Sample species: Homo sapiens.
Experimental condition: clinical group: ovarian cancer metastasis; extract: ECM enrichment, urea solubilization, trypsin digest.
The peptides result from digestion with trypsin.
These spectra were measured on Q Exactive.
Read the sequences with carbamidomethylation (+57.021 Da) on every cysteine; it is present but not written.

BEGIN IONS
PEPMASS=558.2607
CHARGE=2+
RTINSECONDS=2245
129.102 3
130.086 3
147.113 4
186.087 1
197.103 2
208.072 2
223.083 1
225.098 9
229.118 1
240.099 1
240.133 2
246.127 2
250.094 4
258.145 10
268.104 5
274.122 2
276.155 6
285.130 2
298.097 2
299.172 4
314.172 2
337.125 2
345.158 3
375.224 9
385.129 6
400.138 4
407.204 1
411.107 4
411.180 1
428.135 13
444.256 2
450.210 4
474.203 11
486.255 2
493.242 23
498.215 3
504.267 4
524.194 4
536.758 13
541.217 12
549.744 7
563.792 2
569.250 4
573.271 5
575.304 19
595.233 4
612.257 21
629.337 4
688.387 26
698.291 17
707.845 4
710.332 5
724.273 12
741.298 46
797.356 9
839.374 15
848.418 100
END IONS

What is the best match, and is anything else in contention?
1) [Carbamyl]-SHCIAEVEK (0.90)

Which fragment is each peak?
129.102 (y1-H2O), 130.086 (y1-NH3), 147.113 (y1), 229.118 (internal EV), 246.127 (internal CI-CO), 250.094 (b2-H2O), 258.145 (y2-H2O), 268.104 (b2), 274.122 (internal CI), 276.155 (y2), 298.097 (internal HC), 314.172 (internal IAE), 345.158 (internal CIA), 375.224 (y3), 400.138 (a3), 411.180 (internal HCI), 428.135 (b3), 474.203 (internal CIAE), 486.255 (y4-H2O), 493.242 (y8^2), 504.267 (y4), 541.217 (b4), 549.744 (prec-NH3^2), 575.304 (y5), 612.257 (b5), 688.387 (y6), 741.298 (b6), 848.418 (y7)

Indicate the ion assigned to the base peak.
The peak at m/z 848.418 comes from y7, that is, the last 7 residues (CIAEVEK), charge 1+.